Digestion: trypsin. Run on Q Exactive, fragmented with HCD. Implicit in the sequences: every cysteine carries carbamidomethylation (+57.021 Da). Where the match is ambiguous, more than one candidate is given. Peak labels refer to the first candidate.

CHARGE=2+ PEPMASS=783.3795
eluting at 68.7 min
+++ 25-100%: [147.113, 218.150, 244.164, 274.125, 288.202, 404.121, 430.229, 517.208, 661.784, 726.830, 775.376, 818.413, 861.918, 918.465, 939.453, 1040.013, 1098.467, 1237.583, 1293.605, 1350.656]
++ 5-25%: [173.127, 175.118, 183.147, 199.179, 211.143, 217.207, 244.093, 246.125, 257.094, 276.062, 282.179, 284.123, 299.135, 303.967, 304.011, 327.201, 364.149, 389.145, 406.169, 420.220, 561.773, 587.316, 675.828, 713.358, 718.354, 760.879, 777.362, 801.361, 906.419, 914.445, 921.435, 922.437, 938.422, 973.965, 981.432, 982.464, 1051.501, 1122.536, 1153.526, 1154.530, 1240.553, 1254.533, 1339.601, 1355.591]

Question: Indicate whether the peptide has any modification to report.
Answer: No modification to report.

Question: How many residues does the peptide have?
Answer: Number of residues: 14.

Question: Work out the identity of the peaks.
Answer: y1 +R (175.118) | y2 +L (288.202) | y5 +PSD (587.316) | y6 +M (718.354) | y7 +G (775.376) | y8 +Y (938.422) | y9 +C (1098.467) | y12 +TGV (1355.591) | y13^2 +P (726.830) | b2 +LP (211.143) | a2 (183.147)

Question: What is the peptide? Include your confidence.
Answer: LPTGVCYGMPSDLR (confidence 0.99)

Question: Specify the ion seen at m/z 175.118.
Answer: Assignment for m/z 175.118: y1, i.e. the last residue (R), charge 1+.